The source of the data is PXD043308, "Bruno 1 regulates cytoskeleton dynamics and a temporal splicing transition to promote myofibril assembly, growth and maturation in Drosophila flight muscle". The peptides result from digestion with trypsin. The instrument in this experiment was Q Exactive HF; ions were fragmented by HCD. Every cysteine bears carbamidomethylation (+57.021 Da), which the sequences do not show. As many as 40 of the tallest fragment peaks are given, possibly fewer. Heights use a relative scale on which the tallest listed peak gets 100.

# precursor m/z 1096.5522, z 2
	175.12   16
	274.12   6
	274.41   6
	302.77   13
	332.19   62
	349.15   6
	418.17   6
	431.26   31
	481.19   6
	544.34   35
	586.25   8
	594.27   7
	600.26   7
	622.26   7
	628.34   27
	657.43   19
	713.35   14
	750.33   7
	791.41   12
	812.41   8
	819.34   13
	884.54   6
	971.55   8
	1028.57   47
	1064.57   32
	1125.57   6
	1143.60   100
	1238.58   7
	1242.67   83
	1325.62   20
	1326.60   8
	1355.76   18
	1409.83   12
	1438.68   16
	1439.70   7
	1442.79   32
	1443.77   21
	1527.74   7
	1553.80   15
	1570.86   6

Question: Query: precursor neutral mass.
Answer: 2191.090 Da, found by subtracting 1.00728 from the m/z and multiplying the difference by 2.

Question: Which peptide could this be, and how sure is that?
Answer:
#1 LCGSGFQSIVN(deam)GAQDILVGGAK 99%

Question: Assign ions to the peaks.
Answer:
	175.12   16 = unassigned
	274.12   6 = b2
	274.41   6 = unassigned
	302.77   13 = unassigned
	332.19   62 = y4
	349.15   6 = unassigned
	418.17   6 = b4
	431.26   31 = y5
	481.19   6 = unassigned
	544.34   35 = y6
	586.25   8 = unassigned
	594.27   7 = a6
	600.26   7 = unassigned
	622.26   7 = b6
	628.34   27 = unassigned
	657.43   19 = y7
	713.35   14 = unassigned
	750.33   7 = b7
	791.41   12 = unassigned
	812.41   8 = unassigned
	819.34   13 = b8-18
	884.54   6 = unassigned
	971.55   8 = y10
	1028.57   47 = y11
	1064.57   32 = unassigned
	1125.57   6 = unassigned
	1143.60   100 = y12
	1238.58   7 = unassigned
	1242.67   83 = y13
	1325.62   20 = unassigned
	1326.60   8 = unassigned
	1355.76   18 = y14
	1409.83   12 = unassigned
	1438.68   16 = unassigned
	1439.70   7 = unassigned
	1442.79   32 = y15
	1443.77   21 = unassigned
	1527.74   7 = unassigned
	1553.80   15 = y16-17
	1570.86   6 = unassigned

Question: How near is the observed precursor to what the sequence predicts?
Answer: Theoretical m/z 1096.5544; mass error -2.0 ppm.

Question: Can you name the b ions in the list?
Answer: b2, b4, b6 and b7.

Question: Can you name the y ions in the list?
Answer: y4, y5, y6, y7, y10, y11, y12, y13, y14 and y15.

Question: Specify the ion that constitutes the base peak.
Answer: mz=1143.60; ion=y12; description=the last 12 residues (NGAQDILVGGAK), charge 1+